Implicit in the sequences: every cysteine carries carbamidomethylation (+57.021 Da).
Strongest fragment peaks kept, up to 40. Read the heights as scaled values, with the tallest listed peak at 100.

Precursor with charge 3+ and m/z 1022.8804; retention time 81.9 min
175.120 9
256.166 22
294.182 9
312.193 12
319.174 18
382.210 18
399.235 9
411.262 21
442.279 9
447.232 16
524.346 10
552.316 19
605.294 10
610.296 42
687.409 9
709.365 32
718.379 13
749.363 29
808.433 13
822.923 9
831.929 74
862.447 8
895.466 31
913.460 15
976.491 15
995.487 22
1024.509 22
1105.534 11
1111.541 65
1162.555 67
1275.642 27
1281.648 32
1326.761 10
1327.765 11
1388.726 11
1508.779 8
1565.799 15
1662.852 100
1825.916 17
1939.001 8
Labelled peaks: 175.12 -> y1 | 319.17 -> y3 | 447.23 -> y4 | 610.30 -> y5 | 709.37 -> y6 | 808.43 -> y7 | 895.47 -> y8 | 1024.51 -> y9 | 1111.54 -> y10 | 1281.65 -> y11 | 1508.78 -> y13 | 1565.80 -> y14 | 1662.85 -> y15 | 831.93 -> y15^2 | 1825.92 -> y16 | 913.46 -> y16^2 | 1939.00 -> y17 | 256.17 -> b3 | 718.38 -> b7 | 822.92 -> y15-H2O^2 | 294.18 -> internal-PTI-H2O | 312.19 -> internal-PTI | 382.21 -> internal-PGGK[+42.0106] | 411.26 -> internal-PTIV | 524.35 -> internal-PTIVL | 552.32 -> internal-PGGK[+42.0106]K[+42.0106] | 687.41 -> internal-PTIVLY
Candidate sequences:
1. GVVIEGYPTIVLYPGGK[+42.0106]K[+42.0106]SESVVYQGSR, fairly confident
Modified residues: acetylation on K17 and acetylation on K18
Elemental formula: C140H220N34O43
Precursor error: +3.9 ppm
Intensity explained: 73%
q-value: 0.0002
Organism: Saccharomyces cerevisiae
Observed mass: 3065.619 Da
Order not shown by the fragments: G1-V3, I4-Y7, P8-V11, G16-K17, G26-S27

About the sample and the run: Sample origin: Saccharomyces cerevisiae. Sample conditions: material: cells; medium: medium lacking leucine and uracil. Cleavage enzyme: trypsin. Fragment spectra were generated by HCD and measured on Orbitrap Eclipse.